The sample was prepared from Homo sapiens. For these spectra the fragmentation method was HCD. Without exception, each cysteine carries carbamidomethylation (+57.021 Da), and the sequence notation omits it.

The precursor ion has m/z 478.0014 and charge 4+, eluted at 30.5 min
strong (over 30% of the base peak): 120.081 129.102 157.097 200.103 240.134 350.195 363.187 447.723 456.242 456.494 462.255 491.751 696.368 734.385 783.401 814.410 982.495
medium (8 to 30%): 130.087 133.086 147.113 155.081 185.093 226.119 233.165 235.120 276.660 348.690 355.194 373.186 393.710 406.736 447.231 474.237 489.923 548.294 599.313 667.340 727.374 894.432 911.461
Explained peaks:
- y_1, 147.113
- y_3, 363.187
- y_4, 462.255
- y_5, 599.313
- y_6, 696.368
- y_6 2+, 348.690
- y_7, 783.401
- y_8, 911.461
- y_9, 982.495
- y_9 2+, 491.751
- y_10 2+, 548.294
- y_14 2+, 734.385
- y_14 3+, 489.923
- y_17 4+, 456.242
- b_2, 185.093
- b_7, 667.340
- b_8, 814.410
- y_1-H2O, 129.102
- y_1-NH3, 130.087
- y_8-NH3, 894.432
- y_8-H2O 2+, 447.231
- y_8-NH3 2+, 447.723
- a_2, 157.097
- int PG, 155.081
- int AQ, 200.103
- int PGA, 226.119
- int PH, 235.120
- int PGAF, 373.186
- F immonium, 120.081
- y_17 4+ 13C, 456.494
Suggested sequence: SPEKPGAFLAQSPHVSEK - 99%
Molecular formula: C85H133N23O27 | Intensity explained: 83% | Backbone bonds with an ion: 13 of 17 | Precursor neutral mass: 1907.976 Da | Stretches of unproven order: E3-K4, P5-A7, S16-E17